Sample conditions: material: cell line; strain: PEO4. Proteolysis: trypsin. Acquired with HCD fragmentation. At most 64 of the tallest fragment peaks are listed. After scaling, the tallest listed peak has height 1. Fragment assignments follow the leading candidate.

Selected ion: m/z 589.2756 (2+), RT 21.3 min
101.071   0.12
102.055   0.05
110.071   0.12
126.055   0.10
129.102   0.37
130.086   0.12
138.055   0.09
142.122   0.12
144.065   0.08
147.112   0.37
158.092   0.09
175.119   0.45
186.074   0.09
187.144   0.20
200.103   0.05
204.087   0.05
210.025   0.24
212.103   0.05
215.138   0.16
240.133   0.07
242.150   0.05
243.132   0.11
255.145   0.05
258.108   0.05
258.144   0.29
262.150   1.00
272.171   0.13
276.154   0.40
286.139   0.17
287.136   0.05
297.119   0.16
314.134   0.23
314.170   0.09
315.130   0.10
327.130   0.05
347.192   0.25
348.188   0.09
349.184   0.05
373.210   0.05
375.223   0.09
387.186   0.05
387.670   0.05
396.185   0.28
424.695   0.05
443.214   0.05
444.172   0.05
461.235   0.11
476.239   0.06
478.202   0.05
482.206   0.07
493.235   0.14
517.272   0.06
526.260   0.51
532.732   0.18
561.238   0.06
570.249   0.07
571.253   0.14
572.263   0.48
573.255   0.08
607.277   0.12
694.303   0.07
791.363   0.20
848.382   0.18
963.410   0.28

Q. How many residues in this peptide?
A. It has 12 residues.

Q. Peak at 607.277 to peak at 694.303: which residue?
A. It works out to 87.026, which fits serine (S) (residue mass 87.032).

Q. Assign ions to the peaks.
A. 175.119 y1, 262.150 y2, 349.184 y3, 493.235 y5, 607.277 y6, 694.303 y7, 791.363 y8, 396.185 y8++, 848.382 y9, 424.695 y9++, 963.410 y10, 482.206 y10++, 532.732 y11++, 215.138 b2, 387.186 b4, 158.092 y1-NH3, 387.670 y8-NH3++, 187.144 a2

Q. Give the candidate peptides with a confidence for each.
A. LTN(deam)GPSNGSSSR, probability 99%

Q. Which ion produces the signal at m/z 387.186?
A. m/z: 387.186 | Ion: b4 | Description: the first 4 residues (LTNG), charge 1+

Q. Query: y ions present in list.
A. y1, y2, y3, y5, y6, y7, y8, y9, y10 and y11.

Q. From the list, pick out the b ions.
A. b2 and b4.